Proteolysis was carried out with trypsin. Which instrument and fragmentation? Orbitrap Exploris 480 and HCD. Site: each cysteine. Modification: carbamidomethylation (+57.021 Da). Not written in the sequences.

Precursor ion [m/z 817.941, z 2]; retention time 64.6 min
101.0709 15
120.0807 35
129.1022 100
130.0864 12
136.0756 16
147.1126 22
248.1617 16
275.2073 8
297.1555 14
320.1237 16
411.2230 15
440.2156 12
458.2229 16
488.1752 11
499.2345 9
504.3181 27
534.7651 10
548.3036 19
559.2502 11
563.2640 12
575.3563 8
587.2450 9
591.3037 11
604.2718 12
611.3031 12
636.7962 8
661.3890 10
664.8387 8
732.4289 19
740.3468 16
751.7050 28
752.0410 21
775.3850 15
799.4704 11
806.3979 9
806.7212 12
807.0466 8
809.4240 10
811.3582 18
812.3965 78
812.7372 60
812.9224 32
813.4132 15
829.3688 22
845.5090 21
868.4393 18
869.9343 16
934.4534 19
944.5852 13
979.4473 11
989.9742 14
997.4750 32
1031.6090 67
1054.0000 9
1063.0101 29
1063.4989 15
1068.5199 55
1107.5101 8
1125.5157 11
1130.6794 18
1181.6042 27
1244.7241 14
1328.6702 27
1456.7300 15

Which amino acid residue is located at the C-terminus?
Lysine, symbol K.

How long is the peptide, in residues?
16 residues in total.

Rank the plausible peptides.
FGDANVSVIAIGTDKK (almost certain)

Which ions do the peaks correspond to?
120.0807  imm. F
129.1022  y1-H2O
130.0864  y1-NH3
147.1126  y1
275.2073  y2
320.1237  b3
488.1752  b5-NH3
548.3036  y5
587.2450  b6-NH3
604.2718  b6
661.3890  y6
732.4289  y7
809.4240  parent-NH3^2
845.5090  y8
944.5852  y9
1031.6090  y10
1130.6794  y11
1244.7241  y12
Likely interfering peptide: EAKEQENPAQFLAEKEAEYTK [z=3] - y2 248.1617, y3 411.2230, b4 458.2229, y5 611.3031, y6 740.3468, b7 829.3688, y7 868.4393, y9 1068.5199, b10 1125.5157, y10 1181.6042, y11 1328.6702, y12 1456.7300